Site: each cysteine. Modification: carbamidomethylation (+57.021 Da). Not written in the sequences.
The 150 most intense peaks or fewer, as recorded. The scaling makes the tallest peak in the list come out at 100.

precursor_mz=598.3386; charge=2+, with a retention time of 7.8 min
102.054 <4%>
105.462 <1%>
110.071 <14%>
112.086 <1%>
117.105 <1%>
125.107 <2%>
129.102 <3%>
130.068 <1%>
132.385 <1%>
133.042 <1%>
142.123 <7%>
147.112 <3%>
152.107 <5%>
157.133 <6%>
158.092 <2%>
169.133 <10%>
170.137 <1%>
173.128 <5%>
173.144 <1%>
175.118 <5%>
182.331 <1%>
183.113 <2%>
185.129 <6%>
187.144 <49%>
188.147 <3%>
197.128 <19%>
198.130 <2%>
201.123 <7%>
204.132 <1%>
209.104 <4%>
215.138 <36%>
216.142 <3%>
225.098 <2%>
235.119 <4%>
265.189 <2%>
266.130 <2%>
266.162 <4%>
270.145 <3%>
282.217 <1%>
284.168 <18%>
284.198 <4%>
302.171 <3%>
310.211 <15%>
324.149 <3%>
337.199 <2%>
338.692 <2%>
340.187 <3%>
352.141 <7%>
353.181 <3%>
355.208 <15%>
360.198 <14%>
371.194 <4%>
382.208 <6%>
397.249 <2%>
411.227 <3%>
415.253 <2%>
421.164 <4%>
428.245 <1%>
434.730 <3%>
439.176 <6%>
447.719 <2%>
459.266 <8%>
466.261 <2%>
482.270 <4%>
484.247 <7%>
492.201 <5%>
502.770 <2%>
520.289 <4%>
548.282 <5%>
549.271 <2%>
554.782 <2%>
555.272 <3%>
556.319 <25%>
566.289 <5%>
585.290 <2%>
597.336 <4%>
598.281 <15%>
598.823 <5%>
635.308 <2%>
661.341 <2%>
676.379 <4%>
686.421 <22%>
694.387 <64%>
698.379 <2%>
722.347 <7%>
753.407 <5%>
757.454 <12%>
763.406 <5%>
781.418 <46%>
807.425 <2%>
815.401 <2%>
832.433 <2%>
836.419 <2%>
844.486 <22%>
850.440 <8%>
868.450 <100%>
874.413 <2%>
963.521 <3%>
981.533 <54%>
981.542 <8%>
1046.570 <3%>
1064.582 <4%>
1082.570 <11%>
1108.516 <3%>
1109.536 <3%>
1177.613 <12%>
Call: LTISSPLEAHK (secure, 99%)
Modified residues: none; Calculated monoisotopic mass: 1194.6608 Da; Mass error: +1.5 ppm; Intensity explained: 61%; Order taken from the database: L1-T2, P6-L7
Marked peaks: 102.054: imm(E) | 110.071: imm(H) | 129.102: y1-H2O | 147.112: y1 | 173.128: int IS-CO | 183.113: int IS-H2O | 187.144: a2 | 188.147: a2 M+1 | 197.128: b2-H2O | 198.130: b2-H2O M+1 | 201.123: int IS | 209.104: int AH | 215.138: b2 | 216.142: b2 M+1 | 266.162: y2-H2O | 284.168: y2 | 302.171: int TIS | 310.211: b3-H2O | 337.199: y3-H2O | 338.692: y6-H2O++ | 340.187: int PLE | 355.208: y3 | 382.208: y7-H2O++ | 415.253: b4 | 434.730: y8++ | 482.270: y9-H2O++ | 484.247: y4 | 548.282: int PLEAH | 676.379: y6-H2O | 694.387: y6 | 763.406: y7-H2O | 781.418: y7 | 850.440: y8-H2O | 868.450: y8 | 963.521: y9-H2O | 981.533: y9

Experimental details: Digested with trypsin. What were the spectra measured on? Orbitrap Fusion Lumos.